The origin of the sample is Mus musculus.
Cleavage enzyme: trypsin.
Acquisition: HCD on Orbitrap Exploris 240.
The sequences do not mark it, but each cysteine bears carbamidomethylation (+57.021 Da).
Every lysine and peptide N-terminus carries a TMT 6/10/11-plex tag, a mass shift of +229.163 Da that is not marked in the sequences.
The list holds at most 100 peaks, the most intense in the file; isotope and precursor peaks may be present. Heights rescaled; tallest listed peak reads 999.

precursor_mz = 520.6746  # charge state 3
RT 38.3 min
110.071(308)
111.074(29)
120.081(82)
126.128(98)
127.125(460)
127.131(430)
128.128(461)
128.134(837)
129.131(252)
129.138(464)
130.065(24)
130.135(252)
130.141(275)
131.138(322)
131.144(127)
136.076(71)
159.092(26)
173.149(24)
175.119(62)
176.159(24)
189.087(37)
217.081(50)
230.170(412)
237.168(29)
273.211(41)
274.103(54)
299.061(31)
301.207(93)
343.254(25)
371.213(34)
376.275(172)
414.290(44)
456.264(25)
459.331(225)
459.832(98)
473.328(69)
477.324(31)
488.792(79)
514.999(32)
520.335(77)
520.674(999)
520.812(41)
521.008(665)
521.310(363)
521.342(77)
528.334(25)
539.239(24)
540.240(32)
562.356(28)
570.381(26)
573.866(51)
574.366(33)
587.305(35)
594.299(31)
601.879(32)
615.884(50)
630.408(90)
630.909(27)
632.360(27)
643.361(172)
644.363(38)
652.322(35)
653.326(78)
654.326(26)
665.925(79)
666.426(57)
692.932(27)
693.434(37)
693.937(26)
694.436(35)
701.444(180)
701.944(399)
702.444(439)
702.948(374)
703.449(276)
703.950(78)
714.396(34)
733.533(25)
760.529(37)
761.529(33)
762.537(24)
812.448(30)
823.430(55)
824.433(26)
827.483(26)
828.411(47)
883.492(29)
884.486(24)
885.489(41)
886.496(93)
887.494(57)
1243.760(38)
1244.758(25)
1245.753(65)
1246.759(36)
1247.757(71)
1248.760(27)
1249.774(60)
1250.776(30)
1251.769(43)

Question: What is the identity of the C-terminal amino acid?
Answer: K, that is, lysine.

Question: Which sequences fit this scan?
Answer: AINDALKK - confident, 99%

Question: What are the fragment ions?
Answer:
126.128,reporter ion
127.125,reporter ion
127.131,reporter ion
128.128,reporter ion
128.134,reporter ion
129.131,reporter ion
129.138,reporter ion
130.135,reporter ion
130.141,reporter ion
131.138,reporter ion
131.144,reporter ion
230.170,intact tag
273.211,a1+
301.207,b1+
376.275,y1+
414.290,b2+
459.331,y4++
459.832,y4++ M+1
514.999,precursor-NH3+++
520.674,precursor+++
521.008,precursor+++ M+1
521.342,precursor+++ M+2
528.334,b3+
573.866,y6++
574.366,y6++ M+1
630.408,y7++
630.909,y7++ M+1
643.361,b4+
644.363,b4+ M+1
714.396,b5+
733.533,y2+
827.483,b6+

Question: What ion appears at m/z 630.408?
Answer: mz=630.408; ion=y7++; description=the last 7 residues (INDALKK), charge 2+